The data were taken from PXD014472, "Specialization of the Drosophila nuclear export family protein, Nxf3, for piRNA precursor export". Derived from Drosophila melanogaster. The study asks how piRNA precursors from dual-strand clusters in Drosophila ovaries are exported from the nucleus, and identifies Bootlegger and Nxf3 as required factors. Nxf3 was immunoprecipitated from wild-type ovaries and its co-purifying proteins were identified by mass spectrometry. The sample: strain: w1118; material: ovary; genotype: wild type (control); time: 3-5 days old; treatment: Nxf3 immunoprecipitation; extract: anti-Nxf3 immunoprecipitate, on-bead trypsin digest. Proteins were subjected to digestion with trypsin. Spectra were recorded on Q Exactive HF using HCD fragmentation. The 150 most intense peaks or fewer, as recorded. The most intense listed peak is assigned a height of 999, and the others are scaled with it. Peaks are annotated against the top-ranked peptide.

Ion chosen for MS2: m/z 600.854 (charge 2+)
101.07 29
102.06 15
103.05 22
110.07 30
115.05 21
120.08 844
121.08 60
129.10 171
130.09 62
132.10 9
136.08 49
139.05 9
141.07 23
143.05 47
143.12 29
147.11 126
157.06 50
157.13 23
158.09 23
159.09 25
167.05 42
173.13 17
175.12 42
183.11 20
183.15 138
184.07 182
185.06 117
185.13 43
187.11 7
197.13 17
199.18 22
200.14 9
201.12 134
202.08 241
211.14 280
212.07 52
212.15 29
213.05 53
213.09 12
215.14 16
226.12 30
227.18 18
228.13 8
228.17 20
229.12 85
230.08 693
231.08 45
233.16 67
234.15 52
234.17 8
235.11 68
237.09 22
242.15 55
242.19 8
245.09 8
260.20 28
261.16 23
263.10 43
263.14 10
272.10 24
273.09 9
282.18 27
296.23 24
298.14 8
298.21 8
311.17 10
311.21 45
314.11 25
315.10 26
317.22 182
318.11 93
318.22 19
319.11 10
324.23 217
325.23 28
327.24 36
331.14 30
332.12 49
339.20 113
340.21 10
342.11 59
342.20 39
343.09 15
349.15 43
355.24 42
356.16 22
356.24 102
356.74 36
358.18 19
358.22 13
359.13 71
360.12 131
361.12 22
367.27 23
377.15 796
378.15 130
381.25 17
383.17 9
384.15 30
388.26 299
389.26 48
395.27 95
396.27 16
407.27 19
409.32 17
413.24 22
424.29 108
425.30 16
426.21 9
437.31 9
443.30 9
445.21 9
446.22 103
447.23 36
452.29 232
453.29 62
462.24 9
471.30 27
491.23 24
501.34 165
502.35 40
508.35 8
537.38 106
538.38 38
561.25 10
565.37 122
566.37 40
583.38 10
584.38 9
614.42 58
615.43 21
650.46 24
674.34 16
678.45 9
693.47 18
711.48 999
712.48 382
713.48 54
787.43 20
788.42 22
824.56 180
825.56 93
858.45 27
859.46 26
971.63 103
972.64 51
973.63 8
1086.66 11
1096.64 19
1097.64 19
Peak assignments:
120.08 immonium F
121.08 immonium F isotope
129.10 y1-H2O
130.09 y1-NH3
147.11 y1
157.13 internal IA-CO
183.15 internal LP-CO
185.13 internal IA
199.18 internal LI-CO
202.08 a2
211.14 internal LP
212.07 b2-H2O
212.15 internal LP isotope
213.05 b2-NH3
227.18 internal LI
230.08 b2
231.08 b2 isotope
233.16 internal FL-CO
234.17 internal FL-CO isotope
235.11 internal DF-CO
242.15 internal IAG
242.19 y2-H2O
260.20 y2
261.16 internal FL
263.10 internal DF
298.21 internal LIA
317.22 y3
318.22 y3 isotope
324.23 internal LPL
325.23 internal LPL isotope
349.15 a3
355.24 internal LIAG
356.24 y7²⁺
356.74 y7²⁺ isotope
359.13 b3-H2O
360.12 b3-NH3
361.12 b3-NH3 isotope
377.15 b3
378.15 b3 isotope
388.26 y4
389.26 y4 isotope
395.27 internal PLIA
396.27 internal PLIA isotope
437.31 internal LPLI
452.29 internal PLIAG
453.29 internal PLIAG isotope
471.30 internal FLPL
501.34 y5
502.35 y5 isotope
565.37 internal PLIAGI
566.37 internal PLIAGI isotope
614.42 y6
615.43 y6 isotope
711.48 y7
712.48 y7 isotope
713.48 y7 2nd isotope
824.56 y8
825.56 y8 isotope
971.63 y9
972.64 y9 isotope
1086.66 y10
Call: NDFLPLIAGIK (99%)
Modified residues: none; Chemical formula: C57H93N13O15; Matched intensity: 74%; Cleavages seen: 10 of 10; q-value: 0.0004; Source protein: Bonus, isoform C (bon, A0A0B4KGE5); Protein's organism: Drosophila melanogaster; Precursor neutral mass: 1199.693 Da; Residues the ladder does not order: none